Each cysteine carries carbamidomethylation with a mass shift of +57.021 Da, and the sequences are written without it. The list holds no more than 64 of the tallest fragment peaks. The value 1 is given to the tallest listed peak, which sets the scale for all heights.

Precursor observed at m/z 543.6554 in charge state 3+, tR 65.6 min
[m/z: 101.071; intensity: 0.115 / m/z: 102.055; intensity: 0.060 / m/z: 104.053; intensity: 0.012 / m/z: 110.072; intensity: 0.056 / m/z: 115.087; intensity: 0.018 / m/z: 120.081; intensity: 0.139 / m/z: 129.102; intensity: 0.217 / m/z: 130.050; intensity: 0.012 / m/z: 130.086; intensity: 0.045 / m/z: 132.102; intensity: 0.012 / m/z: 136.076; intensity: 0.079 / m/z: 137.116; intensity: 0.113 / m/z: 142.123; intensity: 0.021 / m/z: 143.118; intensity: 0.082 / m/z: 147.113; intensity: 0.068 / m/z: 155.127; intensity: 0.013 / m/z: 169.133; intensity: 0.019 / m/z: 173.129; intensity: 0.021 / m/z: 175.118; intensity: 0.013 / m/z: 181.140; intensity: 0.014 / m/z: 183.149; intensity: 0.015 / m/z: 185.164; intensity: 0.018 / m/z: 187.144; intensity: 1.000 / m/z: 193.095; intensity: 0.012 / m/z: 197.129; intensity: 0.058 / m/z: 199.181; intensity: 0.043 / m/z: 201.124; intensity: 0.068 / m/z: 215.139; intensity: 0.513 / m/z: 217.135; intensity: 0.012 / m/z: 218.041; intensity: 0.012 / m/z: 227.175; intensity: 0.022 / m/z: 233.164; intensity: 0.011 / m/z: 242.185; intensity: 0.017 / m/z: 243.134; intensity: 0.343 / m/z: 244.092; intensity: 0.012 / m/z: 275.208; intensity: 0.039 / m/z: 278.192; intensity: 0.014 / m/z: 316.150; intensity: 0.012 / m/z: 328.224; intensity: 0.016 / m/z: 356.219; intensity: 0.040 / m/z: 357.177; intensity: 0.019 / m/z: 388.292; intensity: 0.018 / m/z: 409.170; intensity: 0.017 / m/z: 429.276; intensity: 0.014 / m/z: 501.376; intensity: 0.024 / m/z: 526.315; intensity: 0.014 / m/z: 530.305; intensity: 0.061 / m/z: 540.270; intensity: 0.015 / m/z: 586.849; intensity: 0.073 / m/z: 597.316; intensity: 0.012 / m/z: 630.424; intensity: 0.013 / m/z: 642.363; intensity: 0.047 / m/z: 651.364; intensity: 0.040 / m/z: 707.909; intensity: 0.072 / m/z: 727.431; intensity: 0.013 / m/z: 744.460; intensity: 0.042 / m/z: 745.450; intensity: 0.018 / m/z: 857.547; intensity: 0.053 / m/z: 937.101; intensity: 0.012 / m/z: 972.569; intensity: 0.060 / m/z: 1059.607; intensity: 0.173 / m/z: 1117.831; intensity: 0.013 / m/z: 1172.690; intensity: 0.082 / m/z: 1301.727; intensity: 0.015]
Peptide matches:
1) TLLEISDLNELLKK | 99%
Modifications: none | Calculated monoisotopic mass: 1627.9396 Da | Precursor mass error: +2.9 ppm | Matched intensity: 79% | Protein: Large ribosomal subunit protein bL12m (MRPL12, P52815) | Protein positions: 75-88 | Taxon: Homo sapiens | Precursor neutral mass: 1627.944 Da
Peak labels: 102.055 -> Imm-E; 129.102 -> y1-H2O; 130.086 -> y1-NH3; 147.113 -> y1; 173.129 -> internal IS-CO; 187.144 -> a2; 197.129 -> b2-H2O; 199.181 -> internal LL-CO; 201.124 -> internal IS; 215.139 -> b2; 227.175 -> internal LL; 242.185 -> internal LK; 243.134 -> internal LE; 244.092 -> internal NE; 275.208 -> y2; 316.150 -> internal ISD; 328.224 -> b3; 356.219 -> internal LLE; 357.177 -> internal LNE; 388.292 -> y3; 429.276 -> y7++; 501.376 -> y4; 530.305 -> y9++; 586.849 -> y10++; 630.424 -> y5; 642.363 -> y11-H2O++; 651.364 -> y11++; 707.909 -> y12++; 727.431 -> y6-NH3; 744.460 -> y6; 857.547 -> y7; 972.569 -> y8; 1059.607 -> y9; 1172.690 -> y10; 1301.727 -> y11

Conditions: The biological source of the sample is Homo sapiens. The sample: strain: MCF-7; material: cell lysate; method: SILAC, Q Exactive; silac pair: MCF-7 vs MCF-7 control. The experiment used HCD for fragmentation.